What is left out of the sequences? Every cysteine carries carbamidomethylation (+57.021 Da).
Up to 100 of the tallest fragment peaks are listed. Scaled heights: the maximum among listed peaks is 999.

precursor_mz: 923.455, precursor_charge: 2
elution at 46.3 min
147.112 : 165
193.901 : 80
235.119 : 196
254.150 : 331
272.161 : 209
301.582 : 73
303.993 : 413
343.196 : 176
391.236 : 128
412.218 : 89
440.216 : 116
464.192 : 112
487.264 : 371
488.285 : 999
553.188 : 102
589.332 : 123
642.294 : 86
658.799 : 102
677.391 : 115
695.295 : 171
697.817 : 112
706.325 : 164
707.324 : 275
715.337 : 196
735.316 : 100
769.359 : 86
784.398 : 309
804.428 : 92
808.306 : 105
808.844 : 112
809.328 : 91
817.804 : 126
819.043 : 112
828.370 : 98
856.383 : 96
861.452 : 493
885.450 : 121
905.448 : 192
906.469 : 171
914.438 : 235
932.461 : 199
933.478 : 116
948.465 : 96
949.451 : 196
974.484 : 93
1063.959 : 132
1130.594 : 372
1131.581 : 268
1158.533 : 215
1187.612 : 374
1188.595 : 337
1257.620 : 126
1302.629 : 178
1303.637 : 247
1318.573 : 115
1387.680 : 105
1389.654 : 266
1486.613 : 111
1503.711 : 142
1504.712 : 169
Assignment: ASIANSDGPTAGSQTPPFK (0.99)
Mods: none
Calculated monoisotopic mass: 1844.8905 Da
Share of listed intensity explained: 43%
Bond coverage: 13 of 18
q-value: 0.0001
From protein: Phosphatase and actin regulator (PHACTR2, A0AAA9RUN2)
Protein positions: 22-40
Protein's organism: Bos taurus
Observed mass: 1844.895 Da
Peaks accounted for: 488.285 (y4) | 861.452 (y8) | 1187.612 (y12) | 1130.594 (y11) | 254.150 (b3-18) | 1389.654 (y14) | 1303.637 (y13 13C) | 914.438 (b10) | 272.161 (b3) | 1302.629 (y13) | 343.196 (b4) | 1504.712 (y15 13C) | 147.112 (y1) | 1503.711 (y15) | 391.236 (y3) | 589.332 (y5) | 440.216 (b5-17) | 804.428 (y7)

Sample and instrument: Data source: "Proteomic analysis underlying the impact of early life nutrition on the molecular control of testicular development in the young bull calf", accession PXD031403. This one is from Bos taurus. The sample: material: testes parenchyma. Protease used: trypsin. Spectra from Q Exactive, fragmentation method HCD.